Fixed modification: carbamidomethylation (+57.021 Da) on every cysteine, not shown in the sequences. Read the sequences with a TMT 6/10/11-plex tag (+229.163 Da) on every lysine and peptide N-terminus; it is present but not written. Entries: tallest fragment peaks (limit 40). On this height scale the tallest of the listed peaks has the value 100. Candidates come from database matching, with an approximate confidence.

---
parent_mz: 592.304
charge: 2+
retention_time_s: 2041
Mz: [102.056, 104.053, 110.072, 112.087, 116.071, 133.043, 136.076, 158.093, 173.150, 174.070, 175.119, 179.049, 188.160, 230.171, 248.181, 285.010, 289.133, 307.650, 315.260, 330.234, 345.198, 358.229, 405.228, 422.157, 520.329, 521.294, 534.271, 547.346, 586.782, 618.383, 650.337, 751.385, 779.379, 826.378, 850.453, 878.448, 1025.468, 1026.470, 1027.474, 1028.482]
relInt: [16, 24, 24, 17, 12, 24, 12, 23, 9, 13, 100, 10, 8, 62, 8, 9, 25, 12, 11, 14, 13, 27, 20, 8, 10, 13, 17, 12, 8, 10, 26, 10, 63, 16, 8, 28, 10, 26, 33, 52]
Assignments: 175.119 y(1); 405.228 y(3); 534.271 y(4); 826.378 y(6); 358.229 b(1); 521.294 b(2); 650.337 b(3); 779.379 b(4); 878.448 b(5); 158.093 y(1)-NH3; 289.133 y(2)-NH3; 330.234 a(1); 751.385 a(4); 850.453 a(5); 422.157 internal YEE; 102.056 Imm-E; 104.053 Imm-M; 112.087 Imm-R-NH3; 136.076 Imm-Y; 230.171 tag ion
Candidate peptides:
* QYEEVMR [99%]
Chemical formula: C48[13C]4H83N12[15N]O16S; Monoisotopic mass: 1182.5906 Da; Explained intensity: 63%; Bond coverage: 6 of 6; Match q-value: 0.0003; From protein: Upstream binding transcription factor (ubtf, A0A669DRL2); Protein positions: 249-255; Measured neutral mass: 1182.593 Da

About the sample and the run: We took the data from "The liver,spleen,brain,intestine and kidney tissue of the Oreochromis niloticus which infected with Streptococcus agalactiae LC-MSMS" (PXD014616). organism=Oreochromis niloticus niloticus. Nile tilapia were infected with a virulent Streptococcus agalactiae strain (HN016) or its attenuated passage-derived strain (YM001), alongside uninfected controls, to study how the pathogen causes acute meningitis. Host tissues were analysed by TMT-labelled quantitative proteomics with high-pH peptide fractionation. Sample conditions: fraction: 5. Digestion of the proteins employed trypsin. Recorded with HCD fragmentation (instrument: Q Exactive).